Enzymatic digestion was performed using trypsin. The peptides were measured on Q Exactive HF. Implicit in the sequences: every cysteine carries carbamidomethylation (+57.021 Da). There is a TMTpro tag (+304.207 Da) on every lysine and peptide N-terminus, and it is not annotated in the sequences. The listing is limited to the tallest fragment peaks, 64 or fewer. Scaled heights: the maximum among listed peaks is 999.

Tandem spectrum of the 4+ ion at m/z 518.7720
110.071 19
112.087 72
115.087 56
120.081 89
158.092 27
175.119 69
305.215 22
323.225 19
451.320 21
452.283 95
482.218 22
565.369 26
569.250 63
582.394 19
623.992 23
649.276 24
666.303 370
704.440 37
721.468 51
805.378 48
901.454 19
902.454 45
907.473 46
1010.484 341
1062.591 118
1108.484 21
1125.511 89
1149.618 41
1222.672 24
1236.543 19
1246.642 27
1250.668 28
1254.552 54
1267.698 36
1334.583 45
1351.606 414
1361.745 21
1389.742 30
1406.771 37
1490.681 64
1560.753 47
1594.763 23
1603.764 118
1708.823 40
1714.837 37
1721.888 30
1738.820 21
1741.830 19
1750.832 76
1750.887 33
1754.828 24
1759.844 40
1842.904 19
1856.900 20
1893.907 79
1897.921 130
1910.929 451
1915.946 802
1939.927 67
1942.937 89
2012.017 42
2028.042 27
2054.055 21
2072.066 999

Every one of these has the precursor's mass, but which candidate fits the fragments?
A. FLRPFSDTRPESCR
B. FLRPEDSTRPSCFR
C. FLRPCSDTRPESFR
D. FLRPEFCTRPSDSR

It's B: FLRPEDSTRPSCFR. Count the b and y ions that match: 7 for A, 16 for B, 8 for C and 8 for D.

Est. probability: 99%
Annotation: 2072.066 parent, 1351.606 y11, 666.303 y5, 1010.484 y8, 1062.591 b6, 1603.764 y13-NH3, 452.283 b1, 120.081 immonium F, 1125.511 y9, 112.087 immonium R-NH3, 175.119 y1, 1490.681 y12-NH3, 569.250 y4, 1254.552 y10, 721.468 b3, 805.378 y6-NH3, 1334.583 y11-NH3, 1149.618 b7, 1406.771 b9, 704.440 b3-NH3, 1750.887 b12, 1389.742 b9-NH3, 1250.668 b8, 158.092 y1-NH3, 565.369 b2, 649.276 y5-NH3, 1222.672 a8, 482.218 y3, 305.215 cleaved tag, 1108.484 y9-NH3, 1236.543 y10-H2O